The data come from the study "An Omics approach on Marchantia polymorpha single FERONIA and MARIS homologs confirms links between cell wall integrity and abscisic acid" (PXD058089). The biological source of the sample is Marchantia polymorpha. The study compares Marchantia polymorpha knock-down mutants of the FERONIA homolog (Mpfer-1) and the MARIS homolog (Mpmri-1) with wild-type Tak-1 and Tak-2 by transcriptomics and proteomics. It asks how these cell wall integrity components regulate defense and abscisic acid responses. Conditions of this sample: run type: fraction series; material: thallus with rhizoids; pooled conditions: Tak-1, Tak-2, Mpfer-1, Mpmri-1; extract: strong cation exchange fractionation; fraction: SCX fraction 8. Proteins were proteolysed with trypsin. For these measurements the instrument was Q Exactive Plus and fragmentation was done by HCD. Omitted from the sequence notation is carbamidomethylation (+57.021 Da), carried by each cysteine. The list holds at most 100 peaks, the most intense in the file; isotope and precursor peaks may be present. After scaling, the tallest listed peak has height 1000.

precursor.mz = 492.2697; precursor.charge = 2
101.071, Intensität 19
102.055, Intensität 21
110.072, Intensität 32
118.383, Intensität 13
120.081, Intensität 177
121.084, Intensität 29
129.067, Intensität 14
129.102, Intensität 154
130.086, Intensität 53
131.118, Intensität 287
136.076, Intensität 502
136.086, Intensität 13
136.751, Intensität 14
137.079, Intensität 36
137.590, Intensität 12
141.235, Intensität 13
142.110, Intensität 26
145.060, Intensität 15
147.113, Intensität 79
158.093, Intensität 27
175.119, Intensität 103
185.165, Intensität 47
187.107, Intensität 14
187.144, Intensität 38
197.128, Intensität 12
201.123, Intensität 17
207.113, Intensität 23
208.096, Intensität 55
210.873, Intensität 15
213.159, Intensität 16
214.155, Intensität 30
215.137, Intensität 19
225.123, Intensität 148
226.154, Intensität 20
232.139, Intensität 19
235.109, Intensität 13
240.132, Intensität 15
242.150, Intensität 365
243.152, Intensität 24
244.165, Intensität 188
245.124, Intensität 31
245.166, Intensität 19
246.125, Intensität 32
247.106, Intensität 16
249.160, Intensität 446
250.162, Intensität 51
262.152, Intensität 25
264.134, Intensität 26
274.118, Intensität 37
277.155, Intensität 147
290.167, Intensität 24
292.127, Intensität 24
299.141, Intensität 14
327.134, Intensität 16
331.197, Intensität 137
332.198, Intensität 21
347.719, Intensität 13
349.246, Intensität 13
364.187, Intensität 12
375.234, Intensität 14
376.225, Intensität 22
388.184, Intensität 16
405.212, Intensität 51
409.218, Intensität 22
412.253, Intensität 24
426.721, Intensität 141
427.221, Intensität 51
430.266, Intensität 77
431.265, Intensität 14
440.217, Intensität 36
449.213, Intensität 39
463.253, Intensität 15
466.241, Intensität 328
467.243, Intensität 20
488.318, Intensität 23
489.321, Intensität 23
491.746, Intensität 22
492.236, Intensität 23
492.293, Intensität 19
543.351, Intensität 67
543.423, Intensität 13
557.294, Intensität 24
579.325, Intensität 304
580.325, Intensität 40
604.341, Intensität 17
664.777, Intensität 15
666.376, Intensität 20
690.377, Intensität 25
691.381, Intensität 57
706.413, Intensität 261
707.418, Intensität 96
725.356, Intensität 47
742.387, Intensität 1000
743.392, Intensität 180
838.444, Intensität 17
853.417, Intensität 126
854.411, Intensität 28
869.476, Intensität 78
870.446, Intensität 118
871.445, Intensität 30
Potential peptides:
  IQYIGFSR	0.99
Mods: none | Monoisotopic mass: 982.5236 Da | Precursor mass error: +1.3 ppm | Share of listed intensity explained: 64% | Backbone bonds with an ion: 7 of 7 | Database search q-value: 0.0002 | Organism: Marchantia polymorpha | Precursor neutral mass: 982.525 Da | Order taken from the database: none
Peak assignments: imm(Q) (101.071), imm(F) (120.081), imm(F) 13C (121.084), imm(Y) (136.076), imm(Y) 13C (137.079), y1-NH3 (158.093), y1 (175.119), FS-CO internal (207.113), a2 (214.155), b2-NH3 (225.123), FS internal (235.109), b2 (242.150), b2 13C (243.152), y2-NH3 (245.124), YI-CO internal (249.160), YI-CO internal 13C (250.162), y2 (262.152), YI internal (277.155), y5++ (290.167), b3-NH3 (388.184), b3 (405.212), y3 (409.218), y7-H2O++ (426.721), y7-H2O++ 13C (427.221), y4-NH3 (449.213), y4 (466.241), y4 13C (467.243), y5 (579.325), y5 13C (580.325), y6-NH3 (725.356), y6 (742.387), y6 13C (743.392), y7-NH3 (853.417), y7 (870.446), y7 13C (871.445)
Another precursor seems to contribute: GSFSDIISR (2+), giving b2 (145.060), b3 (292.127), y3 (375.234), y4 (488.318), y6 (690.377)